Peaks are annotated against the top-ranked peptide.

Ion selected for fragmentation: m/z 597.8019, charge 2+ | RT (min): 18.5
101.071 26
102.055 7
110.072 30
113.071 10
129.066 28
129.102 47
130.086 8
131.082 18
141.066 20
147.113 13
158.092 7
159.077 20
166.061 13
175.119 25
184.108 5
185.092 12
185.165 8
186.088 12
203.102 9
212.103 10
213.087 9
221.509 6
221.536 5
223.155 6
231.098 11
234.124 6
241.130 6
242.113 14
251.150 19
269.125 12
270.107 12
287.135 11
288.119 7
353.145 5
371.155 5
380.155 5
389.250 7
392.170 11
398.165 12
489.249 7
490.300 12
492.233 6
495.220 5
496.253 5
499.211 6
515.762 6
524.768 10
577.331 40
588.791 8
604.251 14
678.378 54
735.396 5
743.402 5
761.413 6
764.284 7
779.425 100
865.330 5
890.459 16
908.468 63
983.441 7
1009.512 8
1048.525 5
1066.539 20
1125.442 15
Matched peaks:
m/z 175.119: y1
m/z 389.250: y3
m/z 490.300: y4
m/z 577.331: y5
m/z 678.378: y6
m/z 779.425: y7
m/z 908.468: y8
m/z 1009.512: y9
m/z 1066.539: y10
m/z 129.066: b2
m/z 186.088: b3
m/z 287.135: b4
m/z 761.413: y7-H2O
m/z 890.459: y8-H2O
m/z 496.253: y9-H2O^2+
m/z 1048.525: y10-H2O
m/z 524.768: y10-H2O^2+
m/z 269.125: b4-H2O
m/z 398.165: b5-H2O
m/z 499.211: b6-H2O
m/z 101.071: a2
m/z 158.092: a3
m/z 588.791: precursor-H2O^2+
m/z 131.082: internal-GT-CO
m/z 141.066: internal-GT-H2O
m/z 159.077: internal-GT
m/z 185.092: internal-TT-H2O
m/z 203.102: internal-TT
m/z 213.087: internal-TE-H2O
m/z 231.098: internal-TE
m/z 270.107: internal-GTE-H2O
m/z 288.119: internal-GTE
m/z 102.055: Imm-E
Matches:
* GAGTETTSTTLR | 99%
Modified residues: none; Elemental formula: C47H83N15O21; Measured neutral mass: 1193.589 Da; Order not shown by the fragments: G1-A2, T10-L11

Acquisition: The biological source of the sample is Homo sapiens. The sample: material: liver tissue; method: LC-MS/MS, Q Exactive HF. Tandem mass spectra were obtained by HCD.